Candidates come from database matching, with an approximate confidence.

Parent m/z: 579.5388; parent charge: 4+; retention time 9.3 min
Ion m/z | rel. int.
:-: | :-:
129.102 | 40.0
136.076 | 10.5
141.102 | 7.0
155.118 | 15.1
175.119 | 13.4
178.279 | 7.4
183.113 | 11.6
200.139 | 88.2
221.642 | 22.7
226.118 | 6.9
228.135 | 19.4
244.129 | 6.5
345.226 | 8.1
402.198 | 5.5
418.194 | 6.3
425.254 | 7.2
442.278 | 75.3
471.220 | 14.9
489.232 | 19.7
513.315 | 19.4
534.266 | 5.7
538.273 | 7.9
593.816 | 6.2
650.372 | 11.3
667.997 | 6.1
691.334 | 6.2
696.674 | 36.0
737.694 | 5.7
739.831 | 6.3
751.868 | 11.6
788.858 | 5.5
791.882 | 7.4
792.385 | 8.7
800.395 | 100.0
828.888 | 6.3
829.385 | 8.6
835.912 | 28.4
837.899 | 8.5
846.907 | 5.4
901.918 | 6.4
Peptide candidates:
- NISSDKAPGSGDRASGSSQAPGLR [fairly confident]
Modified residues: none | Formula: C92H155N33O37 | Monoisotopic mass: 2314.1262 Da | Bond coverage: 10 of 23 | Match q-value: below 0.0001 | Organism: Mus musculus | Observed mass: 2314.126 Da
Peak identities: y1 = 175.119; a2 = 200.139; y4++ = 221.642; internal APG = 226.118; b2 = 228.135; internal DK = 244.129; y3 = 345.226; b4 = 402.198; internal SSDK = 418.194; y4-NH3 = 425.254; y4 = 442.278; y5 = 513.315; y12++ = 593.816; y22+++ = 696.674; y16++ = 751.868; y17-NH3++ = 791.882; y17-NH3++ 13C = 792.385; y17++ = 800.395; b18-H2O++ = 828.888; b18-H2O++ 13C = 829.385; y18++ = 835.912; b19++ = 901.918

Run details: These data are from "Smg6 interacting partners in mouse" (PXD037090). Sample source (organism): Mus musculus. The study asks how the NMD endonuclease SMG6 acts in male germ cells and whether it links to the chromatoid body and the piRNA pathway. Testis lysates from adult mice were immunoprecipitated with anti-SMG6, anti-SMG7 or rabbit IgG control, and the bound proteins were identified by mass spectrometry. Sample details: material: chromatoid body from testis; genotype: control (Smg6 floxed, Ngn3-Cre negative); extract: DDX4 immunoprecipitation (chromatoid body isolation). The proteins were cleaved with trypsin. Mass spectrometer LTQ Orbitrap Elite, fragmentation HCD.